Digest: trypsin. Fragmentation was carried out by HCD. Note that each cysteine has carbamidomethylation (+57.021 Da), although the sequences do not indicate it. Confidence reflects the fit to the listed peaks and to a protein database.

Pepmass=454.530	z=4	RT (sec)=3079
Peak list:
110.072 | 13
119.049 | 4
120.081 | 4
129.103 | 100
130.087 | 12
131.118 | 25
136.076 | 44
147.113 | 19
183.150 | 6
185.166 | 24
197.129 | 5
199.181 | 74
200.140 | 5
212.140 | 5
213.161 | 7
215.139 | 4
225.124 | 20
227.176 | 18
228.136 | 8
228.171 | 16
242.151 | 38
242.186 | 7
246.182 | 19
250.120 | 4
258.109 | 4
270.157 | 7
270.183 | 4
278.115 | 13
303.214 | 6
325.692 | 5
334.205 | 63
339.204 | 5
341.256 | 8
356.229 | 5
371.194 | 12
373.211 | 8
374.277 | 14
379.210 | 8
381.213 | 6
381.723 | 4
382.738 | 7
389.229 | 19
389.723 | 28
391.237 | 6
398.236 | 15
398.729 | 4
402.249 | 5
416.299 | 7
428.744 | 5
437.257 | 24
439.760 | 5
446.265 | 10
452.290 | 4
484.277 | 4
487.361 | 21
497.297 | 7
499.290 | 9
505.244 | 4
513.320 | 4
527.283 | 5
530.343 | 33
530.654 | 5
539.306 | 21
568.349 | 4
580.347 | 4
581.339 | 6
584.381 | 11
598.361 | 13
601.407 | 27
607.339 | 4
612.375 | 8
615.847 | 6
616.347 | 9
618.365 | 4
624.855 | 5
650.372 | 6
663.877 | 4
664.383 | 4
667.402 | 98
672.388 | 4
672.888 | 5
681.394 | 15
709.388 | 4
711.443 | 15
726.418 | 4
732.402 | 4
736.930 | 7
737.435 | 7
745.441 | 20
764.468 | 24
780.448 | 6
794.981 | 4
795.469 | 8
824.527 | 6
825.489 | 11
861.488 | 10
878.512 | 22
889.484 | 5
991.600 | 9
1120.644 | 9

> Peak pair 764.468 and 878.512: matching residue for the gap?
The residue matching the gap of 114.044 is asparagine (N), residue mass 114.043.

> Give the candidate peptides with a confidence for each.
LLVKLQELNYNLKVK
Confidence in the match: 0.90
Close rivals: none in contention

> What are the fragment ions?
129.103 [y(1)-H2O]; 130.087 [y(1)-NH3]; 136.076 [imm. Y]; 147.113 [y(1)]; 199.181 [a(2)]; 227.176 [b(2)]; 228.171 [y(2)-H2O]; 246.182 [y(2)]; 341.256 [internal-LVK]; 356.229 [internal-NLK]; 371.194 [internal-LQE]; 374.277 [y(3)]; 382.738 [y(6)++]; 439.760 [y(7)++]; 484.277 [internal-LQEL]; 487.361 [y(4)]; 497.297 [y(12)+++]; 499.290 [internal-KLQE]; 505.244 [internal-LNYN]; 584.381 [y(5)-NH3]; 601.407 [y(5)]; 615.847 [y(10)-H2O++]; 624.855 [y(10)++]; 672.388 [y(11)-H2O++]; 672.888 [y(11)-NH3++]; 681.394 [y(11)++]; 736.930 [y(12)-NH3++]; 737.435 [y(12)-NH3++ iso1]; 745.441 [y(12)++]; 764.468 [y(6)]; 794.981 [y(13)++]; 824.527 [b(7)]; 861.488 [y(7)-NH3]; 878.512 [y(7)]; 991.600 [y(8)]; 1120.644 [y(9)]